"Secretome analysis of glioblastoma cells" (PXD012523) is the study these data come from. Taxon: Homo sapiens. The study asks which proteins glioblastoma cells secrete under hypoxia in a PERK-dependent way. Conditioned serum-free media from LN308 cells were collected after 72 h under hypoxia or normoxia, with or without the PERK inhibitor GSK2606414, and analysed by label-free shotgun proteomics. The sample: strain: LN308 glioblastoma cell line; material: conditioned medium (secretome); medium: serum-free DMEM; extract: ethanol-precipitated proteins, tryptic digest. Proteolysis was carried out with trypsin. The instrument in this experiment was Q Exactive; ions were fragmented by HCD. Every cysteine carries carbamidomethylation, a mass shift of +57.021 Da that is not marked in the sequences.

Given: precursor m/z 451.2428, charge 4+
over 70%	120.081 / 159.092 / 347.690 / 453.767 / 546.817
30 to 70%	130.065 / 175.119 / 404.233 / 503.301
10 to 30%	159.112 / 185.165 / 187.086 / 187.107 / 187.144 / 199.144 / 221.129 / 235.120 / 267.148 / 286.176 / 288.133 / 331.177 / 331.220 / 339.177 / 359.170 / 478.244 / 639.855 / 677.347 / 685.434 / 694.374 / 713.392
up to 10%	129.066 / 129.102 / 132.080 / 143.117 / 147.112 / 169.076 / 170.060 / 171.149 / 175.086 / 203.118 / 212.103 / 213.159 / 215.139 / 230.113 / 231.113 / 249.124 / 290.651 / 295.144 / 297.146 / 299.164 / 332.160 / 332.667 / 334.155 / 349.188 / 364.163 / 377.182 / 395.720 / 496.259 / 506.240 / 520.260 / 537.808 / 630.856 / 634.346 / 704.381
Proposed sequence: AGTFFWSVVIPHERR
Confidence: confident
Alternatives: none close
Elemental formula: C85H124N24O20 | Monoisotopic mass: 1800.9424 Da | Backbone bonds with an ion: 12 of 14 | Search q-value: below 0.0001 | Source protein: Autotaxin (ENPP2, Q13822) | Protein's organism: Homo sapiens | Observed mass: 1800.942 Da | Order not shown by the fragments: A1-G2, H12-E13
Explained peaks: 120.081 -> F immonium | 129.066 -> b2 | 159.092 -> W immonium | 159.112 -> internal SV-CO | 171.149 -> internal VV-CO | 175.119 -> y1 | 185.165 -> internal VI-CO | 187.107 -> internal SV | 199.144 -> internal VV | 212.103 -> b3-H2O | 213.159 -> internal VI | 221.129 -> internal TF-CO | 230.113 -> b3 | 231.113 -> internal TF-H2O | 235.120 -> internal PH | 249.124 -> internal TF | 267.148 -> internal FF-CO | 286.176 -> internal SVV | 290.651 -> y4-NH3²⁺ | 295.144 -> internal FF | 299.164 -> y4²⁺ | 331.220 -> y2 | 334.155 -> internal FW | 339.177 -> y5-NH3²⁺ | 347.690 -> y5²⁺ | 349.188 -> a4 | 359.170 -> b4-H2O | 364.163 -> internal PHE | 377.182 -> b4 | 395.720 -> y6-NH3²⁺ | 404.233 -> y6²⁺ | 453.767 -> y7²⁺ | 503.301 -> y8²⁺ | 506.240 -> b5-H2O | 520.260 -> internal PHER | 537.808 -> y9-H2O²⁺ | 546.817 -> y9²⁺ | 630.856 -> y10-H2O²⁺ | 639.855 -> y10²⁺ | 677.347 -> y5-NH3 | 694.374 -> y5 | 704.381 -> y11-H2O²⁺ | 713.392 -> y11²⁺